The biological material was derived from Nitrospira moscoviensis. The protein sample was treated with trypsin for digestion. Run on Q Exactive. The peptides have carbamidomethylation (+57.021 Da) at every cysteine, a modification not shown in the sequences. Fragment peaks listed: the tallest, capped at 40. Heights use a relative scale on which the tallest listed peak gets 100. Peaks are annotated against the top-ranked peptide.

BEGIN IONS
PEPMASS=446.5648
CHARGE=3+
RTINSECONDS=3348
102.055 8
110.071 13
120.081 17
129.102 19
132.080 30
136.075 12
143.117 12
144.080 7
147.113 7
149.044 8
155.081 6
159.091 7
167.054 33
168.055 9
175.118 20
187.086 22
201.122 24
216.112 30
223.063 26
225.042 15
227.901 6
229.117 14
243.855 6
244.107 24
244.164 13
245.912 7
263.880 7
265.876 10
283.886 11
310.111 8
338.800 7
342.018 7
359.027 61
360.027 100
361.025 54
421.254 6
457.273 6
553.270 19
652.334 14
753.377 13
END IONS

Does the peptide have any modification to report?
No reportable modification.

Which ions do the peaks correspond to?
ion	m/z
y1+	147.113
y2+	244.164
y5+	553.270
y6+	652.334
y7+	753.377
b2+	244.107
y1-H2O+	129.102
a2+	216.112
imm(H)	110.071
imm(W)	159.091

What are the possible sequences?
#1 GWIDITVGDHPK (confidence 0.99)

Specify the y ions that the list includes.
y1, y2, y5, y6 and y7.

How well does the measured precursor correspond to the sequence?
Theoretical m/z = 446.5665, thus error = -3.7 ppm.

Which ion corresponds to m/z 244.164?
m/z 244.164 is y2+: the last 2 residues (PK), charge 1+.

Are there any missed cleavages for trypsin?
None.